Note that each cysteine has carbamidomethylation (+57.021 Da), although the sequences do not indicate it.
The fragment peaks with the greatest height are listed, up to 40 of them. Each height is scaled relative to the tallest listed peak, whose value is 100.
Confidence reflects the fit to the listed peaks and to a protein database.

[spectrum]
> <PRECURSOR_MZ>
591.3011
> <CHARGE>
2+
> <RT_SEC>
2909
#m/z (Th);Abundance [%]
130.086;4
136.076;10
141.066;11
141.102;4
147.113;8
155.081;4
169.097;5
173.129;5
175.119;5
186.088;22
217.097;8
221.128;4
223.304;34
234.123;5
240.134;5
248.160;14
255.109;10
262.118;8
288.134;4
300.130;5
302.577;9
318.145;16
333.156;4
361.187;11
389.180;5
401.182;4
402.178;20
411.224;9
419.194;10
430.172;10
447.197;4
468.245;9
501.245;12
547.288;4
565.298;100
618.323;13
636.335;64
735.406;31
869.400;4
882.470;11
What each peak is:
147.113 → y1 +K
248.160 → y2 +T
411.224 → y3 +Y
468.245 → y4 +G
565.298 → y5 +P
636.335 → y6 +A
735.406 → y7 +V
882.470 → y8 +F
186.088 → b3 +GGA
300.130 → b4 +N
447.197 → b5 +F
130.086 → y1-17
547.288 → y5-18
618.323 → y6-18
430.172 → b5-17
141.102 → internal AP-28
155.081 → internal PG
169.097 → internal AP
234.123 → internal NF-28
262.118 → internal NF
318.145 → internal PGY
333.156 → internal ANF
361.187 → internal NFV
389.180 → internal APGY
419.194 → internal PGYT
136.076 → immonium Y
ID: GGANFVAPGYTK
Conf.: very strong
Formula: C54H80N14O16
Calculated mass: 1180.5877 Da
Precursor error: -0.0 ppm
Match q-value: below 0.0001
Precursor neutral mass: 1180.588 Da

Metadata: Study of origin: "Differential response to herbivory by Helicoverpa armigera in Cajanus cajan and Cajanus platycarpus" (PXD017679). The specimen is from Cajanus cajan. Leaf proteomes of pod borer susceptible Cajanus cajan and resistant wild relative Cajanus platycarpus are compared after Helicoverpa armigera herbivory. The design likely includes control and herbivore-fed leaves at time points such as 96 h. Sample details: material: leaf. Proteins were subjected to digestion with trypsin. Instrument used: Q Exactive HF.